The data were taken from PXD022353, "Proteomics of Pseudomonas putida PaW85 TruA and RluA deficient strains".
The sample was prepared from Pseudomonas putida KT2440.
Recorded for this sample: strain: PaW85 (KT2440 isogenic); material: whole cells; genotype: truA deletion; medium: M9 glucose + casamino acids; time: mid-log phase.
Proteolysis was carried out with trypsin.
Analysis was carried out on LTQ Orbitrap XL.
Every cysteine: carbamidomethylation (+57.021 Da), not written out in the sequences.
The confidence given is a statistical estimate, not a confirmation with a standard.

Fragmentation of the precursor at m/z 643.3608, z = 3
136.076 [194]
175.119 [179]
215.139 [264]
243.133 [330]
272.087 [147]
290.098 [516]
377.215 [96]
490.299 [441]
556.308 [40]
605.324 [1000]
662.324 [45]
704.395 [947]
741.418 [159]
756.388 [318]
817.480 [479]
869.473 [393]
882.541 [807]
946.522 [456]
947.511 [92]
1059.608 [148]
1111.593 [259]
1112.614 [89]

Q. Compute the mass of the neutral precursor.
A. Subtract 1.00728 from the m/z and multiply the result by 3: 1927.061 Da.

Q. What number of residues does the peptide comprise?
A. The peptide has 16 residues.

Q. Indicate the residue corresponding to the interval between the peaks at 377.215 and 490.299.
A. Delta = 113.084; match: leucine or isoleucine (L/I) (residue mass 113.084).

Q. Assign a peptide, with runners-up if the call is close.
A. IEQKQEILEIVDLTTR
Assignment confidence: secure

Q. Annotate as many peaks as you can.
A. 175.12 [y1]; 377.22 [y3]; 490.30 [y4]; 605.32 [y5]; 704.40 [y6]; 817.48 [y7]; 946.52 [y8]; 1059.61 [y9]; 243.13 [b2]; 756.39 [b6]; 869.47 [b7]; 1111.59 [b9]; 556.31 [b9++]; 215.14 [a2]

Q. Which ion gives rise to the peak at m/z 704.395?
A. The peak at m/z 704.395 is y6: the last 6 residues (VDLTTR), charge 1+.

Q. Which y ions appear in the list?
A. y1, y3, y4, y5, y6, y7, y8 and y9.

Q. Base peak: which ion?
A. The peak at m/z 605.324 comes from y5, that is, the last 5 residues (DLTTR), charge 1+.

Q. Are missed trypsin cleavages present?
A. The sequence shows 1: after K4.